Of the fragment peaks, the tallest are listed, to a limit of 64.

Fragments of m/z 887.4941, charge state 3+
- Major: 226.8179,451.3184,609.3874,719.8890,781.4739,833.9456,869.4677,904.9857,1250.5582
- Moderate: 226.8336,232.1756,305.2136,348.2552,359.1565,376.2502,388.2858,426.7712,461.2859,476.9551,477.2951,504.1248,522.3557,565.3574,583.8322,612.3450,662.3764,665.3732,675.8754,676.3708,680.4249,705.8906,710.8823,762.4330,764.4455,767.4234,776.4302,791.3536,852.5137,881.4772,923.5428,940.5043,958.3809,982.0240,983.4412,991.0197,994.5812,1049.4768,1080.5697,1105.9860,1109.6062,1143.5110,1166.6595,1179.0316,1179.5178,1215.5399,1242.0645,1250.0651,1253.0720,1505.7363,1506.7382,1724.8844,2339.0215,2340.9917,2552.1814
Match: [TMTpro]-K[TMTpro]DANEGQSIDAAATASAK[TMTpro]
Probability: 99%
Next best: none
Error: +0.2 ppm
Source protein: DUF4142 domain-containing protein (Bd0172, Q6MRB8)
Position in protein: 116-133
Stretches of unproven order: K1-D2, A3-E5
Annotated peaks: 305.2136: whole tag | 426.7712: b2²⁺ | 451.3184: y1 | 522.3557: y2 | 583.8322: b5²⁺ | 609.3874: y3 | 612.3450: b6²⁺ | 676.3708: b7²⁺ | 680.4249: y4 | 710.8823: b8-H2O²⁺ | 719.8890: b8²⁺ | 764.4455: y5-NH3 | 767.4234: b9-H2O²⁺ | 776.4302: b9²⁺ | 781.4739: y5 | 833.9456: b10²⁺ | 852.5137: y6 | 869.4677: b11²⁺ | 881.4772: p-H2O³⁺ | 904.9857: b12²⁺ | 923.5428: y7 | 940.5043: b13²⁺ | 982.0240: b14-H2O²⁺ | 991.0197: b14²⁺ | 994.5812: y8 | 1109.6062: y9 | 1166.6595: b5

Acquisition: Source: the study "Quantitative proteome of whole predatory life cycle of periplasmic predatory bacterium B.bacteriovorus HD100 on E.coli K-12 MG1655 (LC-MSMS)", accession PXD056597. The sample was prepared from Bdellovibrio bacteriovorus HD100. Conditions of this sample: strain: HD100 and K-12 MG1655; material: cell pellet; genotype: wild type; medium: Ca/HEPES buffer. Cleaved with trypsin. Spectra from Orbitrap Fusion Lumos.